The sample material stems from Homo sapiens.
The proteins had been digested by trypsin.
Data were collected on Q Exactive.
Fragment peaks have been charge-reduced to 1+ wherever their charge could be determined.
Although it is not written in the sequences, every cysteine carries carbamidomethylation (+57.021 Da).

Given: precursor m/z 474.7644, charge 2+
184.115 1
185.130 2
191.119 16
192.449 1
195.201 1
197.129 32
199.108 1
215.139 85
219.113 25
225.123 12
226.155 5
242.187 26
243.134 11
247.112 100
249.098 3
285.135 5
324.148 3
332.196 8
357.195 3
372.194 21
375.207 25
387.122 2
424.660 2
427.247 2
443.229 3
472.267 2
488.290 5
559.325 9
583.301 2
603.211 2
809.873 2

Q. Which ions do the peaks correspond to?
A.
247.11  y2+ +PM
375.21  y3+ +K
488.29  y4+ +L
559.33  y5+ +A
243.13  b2+ +EL
357.20  y3-H2O+
225.12  b2-H2O+
372.19  b3-H2O+
443.23  b4-H2O+
215.14  a2+
185.13  int. AL
191.12  int. FA-CO
219.11  int. FA
226.16  int. KP
242.19  int. LK
332.20  int. LFA

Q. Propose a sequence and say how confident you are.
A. ELFALKPM (almost certain, 99%)